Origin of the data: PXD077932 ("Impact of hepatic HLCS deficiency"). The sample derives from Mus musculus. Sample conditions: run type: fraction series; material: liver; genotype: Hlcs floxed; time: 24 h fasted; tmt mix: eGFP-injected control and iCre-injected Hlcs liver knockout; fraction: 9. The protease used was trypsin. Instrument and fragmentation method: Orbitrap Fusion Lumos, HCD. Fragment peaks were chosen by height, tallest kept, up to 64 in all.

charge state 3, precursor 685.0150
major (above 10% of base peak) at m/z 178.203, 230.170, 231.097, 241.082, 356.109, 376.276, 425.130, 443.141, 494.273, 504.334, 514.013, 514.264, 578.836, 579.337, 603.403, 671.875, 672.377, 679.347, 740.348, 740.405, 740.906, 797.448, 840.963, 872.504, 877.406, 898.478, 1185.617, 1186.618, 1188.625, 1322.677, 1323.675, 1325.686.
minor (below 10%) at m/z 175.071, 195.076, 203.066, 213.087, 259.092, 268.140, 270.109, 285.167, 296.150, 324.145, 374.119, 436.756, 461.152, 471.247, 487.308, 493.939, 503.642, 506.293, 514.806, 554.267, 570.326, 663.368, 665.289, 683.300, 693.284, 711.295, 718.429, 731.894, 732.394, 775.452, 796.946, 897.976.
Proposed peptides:
1. EEDSLHWQRPGDVQK[+229.1629] (confidence 99%)
Modified residues: a TMT 6/10/11-plex tag on K15; Formula: C86[13C]4H138N25[15N]O29; Intensity explained: 50%; Backbone bonds with an ion: 13 of 14; Protein match: Pregnancy zone protein (Pzp, Q61838); Protein positions: 1189-1203; Order taken from the database: none
Marked peaks:
int. DS-CO	175.071
int. DS	203.066
tag ion	230.170
a2+	231.097
b2-H2O+	241.082
b2+	259.092
int. PGD	270.109
int. QR	285.167
int. HW-CO	296.150
int. HW	324.145
b3-H2O+	356.109
b3+	374.119
y1+	376.276
y6++	436.756
b4-H2O+	443.141
b4+	461.152
int. WQR	471.247
y2-NH3+	487.308
y2+	504.334
y7-NH3++	506.293
y7++	514.806
y8-NH3++	570.326
y8++	578.836
y8++ 13C	579.337
y3+	603.403
y9-NH3++	663.368
y9++	671.875
a6+	683.300
b6-H2O+	693.284
b6+	711.295
y4+	718.429
y10-NH3++	731.894
y10-NH3++ 13C	732.394
y10++	740.405
y5+	775.452
y11++	796.946
y6+	872.504
y13++	897.976